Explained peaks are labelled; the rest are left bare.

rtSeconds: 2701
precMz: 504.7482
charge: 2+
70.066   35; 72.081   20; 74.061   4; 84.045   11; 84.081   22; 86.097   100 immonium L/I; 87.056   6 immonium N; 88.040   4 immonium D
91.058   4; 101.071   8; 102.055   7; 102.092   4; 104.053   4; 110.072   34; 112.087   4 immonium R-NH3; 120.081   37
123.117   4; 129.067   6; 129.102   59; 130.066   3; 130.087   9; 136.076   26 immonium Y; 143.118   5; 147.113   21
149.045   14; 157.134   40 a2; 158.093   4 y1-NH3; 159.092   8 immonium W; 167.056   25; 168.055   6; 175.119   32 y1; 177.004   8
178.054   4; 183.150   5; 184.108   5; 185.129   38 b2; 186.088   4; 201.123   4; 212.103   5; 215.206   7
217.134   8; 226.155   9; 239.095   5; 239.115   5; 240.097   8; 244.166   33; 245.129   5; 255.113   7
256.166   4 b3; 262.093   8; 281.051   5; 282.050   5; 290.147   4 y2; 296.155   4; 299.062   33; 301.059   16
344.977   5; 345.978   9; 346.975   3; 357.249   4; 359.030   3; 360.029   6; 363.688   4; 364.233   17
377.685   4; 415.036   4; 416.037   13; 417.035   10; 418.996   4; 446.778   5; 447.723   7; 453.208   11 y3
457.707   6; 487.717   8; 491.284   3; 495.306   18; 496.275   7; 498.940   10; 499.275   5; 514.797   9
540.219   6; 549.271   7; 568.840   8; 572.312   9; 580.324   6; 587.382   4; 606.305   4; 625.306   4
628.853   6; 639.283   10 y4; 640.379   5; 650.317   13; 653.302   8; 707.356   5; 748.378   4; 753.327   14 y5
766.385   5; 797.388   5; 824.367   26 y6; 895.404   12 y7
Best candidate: LAANWYDR (confidence 99%)
Chemical formula: C46H65N13O13
Monoisotopic mass: 1007.4825 Da
Mass error: -0.6 ppm
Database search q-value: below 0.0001
Taxon: Ectocarpus siliculosus
Residues whose order the peaks leave open: none

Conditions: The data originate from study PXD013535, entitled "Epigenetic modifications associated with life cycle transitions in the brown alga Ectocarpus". Sample origin: Ectocarpus siliculosus. Sample details: strain: Ec32; material: histones from isolated nuclei; extract: acid-extracted histones, SDS-PAGE gel band, protease digest. The peptides come from proteins digested with trypsin. Fragmentation: HCD; instrument: Q Exactive HF-X.